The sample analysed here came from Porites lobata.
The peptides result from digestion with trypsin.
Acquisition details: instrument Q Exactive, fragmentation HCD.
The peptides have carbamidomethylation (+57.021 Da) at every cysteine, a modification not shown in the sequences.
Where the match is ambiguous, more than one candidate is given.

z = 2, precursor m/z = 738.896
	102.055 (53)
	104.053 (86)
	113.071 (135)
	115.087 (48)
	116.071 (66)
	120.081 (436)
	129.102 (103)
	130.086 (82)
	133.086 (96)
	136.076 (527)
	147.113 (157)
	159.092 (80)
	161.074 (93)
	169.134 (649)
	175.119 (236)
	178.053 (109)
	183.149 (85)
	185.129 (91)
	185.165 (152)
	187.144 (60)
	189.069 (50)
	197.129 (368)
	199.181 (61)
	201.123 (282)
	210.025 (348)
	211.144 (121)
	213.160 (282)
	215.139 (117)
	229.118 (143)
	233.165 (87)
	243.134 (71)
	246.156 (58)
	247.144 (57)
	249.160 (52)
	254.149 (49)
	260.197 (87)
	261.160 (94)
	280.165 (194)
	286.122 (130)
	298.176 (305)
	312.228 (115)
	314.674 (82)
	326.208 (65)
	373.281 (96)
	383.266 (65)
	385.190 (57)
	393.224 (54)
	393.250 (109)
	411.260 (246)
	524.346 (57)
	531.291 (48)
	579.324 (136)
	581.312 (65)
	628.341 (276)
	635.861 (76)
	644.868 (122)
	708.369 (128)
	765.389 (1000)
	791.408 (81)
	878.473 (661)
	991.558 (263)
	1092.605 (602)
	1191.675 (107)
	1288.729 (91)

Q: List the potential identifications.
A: GMPVTLIGESVFAR (prob. 0.99)

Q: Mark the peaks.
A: y7 at 765.389, y8 at 878.473, internal-PV-CO at 169.134, y10 at 1092.605, immonium F at 120.081, internal-PV at 197.129, internal-PVT at 298.176, internal-VT at 201.123, y9 at 991.558, internal-PVTL at 411.260, y1 at 175.119, internal-PVT-H2O at 280.165, y5 at 579.324, b3 at 286.122, y6 at 708.369, y12²⁺ at 644.868, internal-TL at 215.139, y11 at 1191.675, a2 at 161.074, y12 at 1288.729, immonium M at 104.053, y12-H2O²⁺ at 635.861, b6-H2O at 581.312, internal-TL-CO at 187.144, y2 at 246.156, b4 at 385.190, internal-PVTLI at 524.346, internal-VF at 247.144, y3 at 393.224, immonium E at 102.055, b2 at 189.069

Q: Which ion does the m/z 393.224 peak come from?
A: Ion: y3. m/z: 393.224. Corresponds to the last 3 residues (FAR), charge 1+.